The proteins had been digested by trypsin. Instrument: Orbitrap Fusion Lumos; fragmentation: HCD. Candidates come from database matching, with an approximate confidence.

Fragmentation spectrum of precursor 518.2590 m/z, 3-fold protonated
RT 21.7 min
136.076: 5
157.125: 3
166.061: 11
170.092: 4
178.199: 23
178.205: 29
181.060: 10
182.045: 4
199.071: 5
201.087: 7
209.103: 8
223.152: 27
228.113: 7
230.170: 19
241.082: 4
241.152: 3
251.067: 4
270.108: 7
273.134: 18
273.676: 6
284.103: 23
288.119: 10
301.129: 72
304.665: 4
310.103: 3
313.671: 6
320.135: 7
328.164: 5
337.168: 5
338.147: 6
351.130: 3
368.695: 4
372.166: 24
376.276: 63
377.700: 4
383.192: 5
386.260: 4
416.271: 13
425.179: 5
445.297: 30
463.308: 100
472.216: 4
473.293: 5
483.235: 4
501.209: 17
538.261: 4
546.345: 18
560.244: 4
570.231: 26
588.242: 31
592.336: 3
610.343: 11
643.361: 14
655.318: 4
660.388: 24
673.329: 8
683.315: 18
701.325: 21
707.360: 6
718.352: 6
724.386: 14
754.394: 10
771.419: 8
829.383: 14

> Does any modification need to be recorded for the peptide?
Yes: oxidation on M9 and a TMT 6/10/11-plex tag on K11.

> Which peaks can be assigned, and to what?
y1	376.276
y2	463.308
y3	610.343
y4	724.386
b2	301.129
b3	372.166
b4	501.209
b5	588.242
b6	701.325
b7	829.383
b8^2	472.216
y2-H2O	445.297
y2-H2O^2	223.152
y3-CH4SO	546.345
y3-H2O	592.336
y4-CH4SO	660.388
y4-NH3	707.360
b5-H2O	570.231
b6-H2O	683.315
a2	273.134
a5	560.244
a6	673.329
internal-AE	201.087
internal-HA	209.103
internal-AES-H2O	270.108
internal-AES	288.119
internal-HAE-H2O	320.135
internal-HAE	338.147
internal-HAES	425.179
imm Y	136.076
whole tag	230.170

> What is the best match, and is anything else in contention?
YHAESLQNM(ox)SK(tmt)
Probability: 99%

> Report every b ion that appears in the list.
b2, b3, b4, b5, b6, b7 and b8.

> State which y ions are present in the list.
y1, y2, y3 and y4.

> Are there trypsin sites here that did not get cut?
None were missed.